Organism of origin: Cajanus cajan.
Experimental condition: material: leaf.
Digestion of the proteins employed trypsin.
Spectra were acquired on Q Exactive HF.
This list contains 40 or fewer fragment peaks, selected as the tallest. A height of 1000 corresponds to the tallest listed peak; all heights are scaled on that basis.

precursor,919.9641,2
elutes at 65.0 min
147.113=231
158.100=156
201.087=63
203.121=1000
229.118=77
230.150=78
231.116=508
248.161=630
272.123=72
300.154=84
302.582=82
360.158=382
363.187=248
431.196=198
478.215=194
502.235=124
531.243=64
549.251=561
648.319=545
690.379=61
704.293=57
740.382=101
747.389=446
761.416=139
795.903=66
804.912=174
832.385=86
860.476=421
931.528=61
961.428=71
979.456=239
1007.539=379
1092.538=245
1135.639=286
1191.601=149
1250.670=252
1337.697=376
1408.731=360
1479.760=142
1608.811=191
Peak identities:
y1 +K 147.113
y2 +T 248.161
y3 +D 363.187
y4 +D 478.215
y5 +A 549.251
y6 +V 648.319
y7 +V 747.389
y8 +I 860.476
y9 +F 1007.539
y10 +K 1135.639
y11 +D 1250.670
y12 +S 1337.697
y13 +A 1408.731
y14 +A 1479.760
y14^2 740.382
y15 +E 1608.811
y15^2 804.912
b2 +MV 231.116
b3 +E 360.158
b4 +A 431.196
b5 +A 502.235
b7 +SD 704.293
b8 +K 832.385
b9 +F 979.456
b10 +I 1092.538
b11 +V 1191.601
y2-18 230.150
y5-18 531.243
y15-18^2 795.903
a2 203.121
EA internal 201.087
VE internal 229.118
EAA internal 272.123
VEA internal 300.154
Putative peptide: MVEAASDKFIVVADDTK (confidence 0.99)
Modifications: none; Precursor mass error: +0.3 ppm; Matched intensity: 94%; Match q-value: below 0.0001; Protein: ribose-5-phosphate isomerase (KK1_011088, A0A151TXP4); Taxon: Cajanus cajan; Measured neutral mass: 1837.914 Da; Stretches of unproven order: M1-V2